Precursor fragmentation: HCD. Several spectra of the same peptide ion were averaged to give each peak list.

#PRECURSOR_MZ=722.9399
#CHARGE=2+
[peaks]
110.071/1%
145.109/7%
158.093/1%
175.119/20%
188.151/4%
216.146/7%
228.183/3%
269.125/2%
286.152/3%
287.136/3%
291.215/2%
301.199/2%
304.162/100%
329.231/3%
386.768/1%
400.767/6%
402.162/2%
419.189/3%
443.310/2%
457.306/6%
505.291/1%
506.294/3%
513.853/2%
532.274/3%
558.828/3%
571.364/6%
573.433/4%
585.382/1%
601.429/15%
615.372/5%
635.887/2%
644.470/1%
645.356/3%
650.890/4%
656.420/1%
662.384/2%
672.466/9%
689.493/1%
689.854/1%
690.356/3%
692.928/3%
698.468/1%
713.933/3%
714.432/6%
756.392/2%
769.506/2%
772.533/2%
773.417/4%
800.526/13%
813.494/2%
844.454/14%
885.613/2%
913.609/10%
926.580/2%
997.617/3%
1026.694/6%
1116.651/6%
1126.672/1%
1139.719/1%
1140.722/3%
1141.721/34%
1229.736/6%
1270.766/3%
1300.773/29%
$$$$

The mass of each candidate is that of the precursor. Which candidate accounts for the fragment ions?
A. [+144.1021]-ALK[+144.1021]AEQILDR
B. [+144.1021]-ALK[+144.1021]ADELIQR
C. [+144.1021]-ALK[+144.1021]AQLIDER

The answer is [+144.1021]-ALK[+144.1021]AQLIDER, option C. Count the b and y ions that match: 13 for A, 13 for B and 25 for C.

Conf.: 99%
Peak identities:
304.16: y2
1141.72: b8
175.12: y1
601.43: b3
844.45: y7
800.53: b5
913.61: b6
672.47: b4
216.15: b1
145.11: cleaved tag
1229.74: y9
457.31: b6++
714.43: parent-NH3++
1026.69: b7
571.36: b8++
1116.65: y8
400.77: b5++
615.37: y9++
188.15: a1
573.43: a3
773.42: y6
558.83: y8++
1270.77: b9
419.19: y3
287.14: y2-NH3
532.27: y4
645.36: y5
329.23: b2
286.15: y2-H2O
713.93: parent-H2O++
885.61: a6
635.89: b9++
513.85: b7++
772.53: a5
402.16: y3-NH3
756.39: y6-NH3
644.47: a4
158.09: y1-NH3
585.38: LK[+144.1021]AQ internal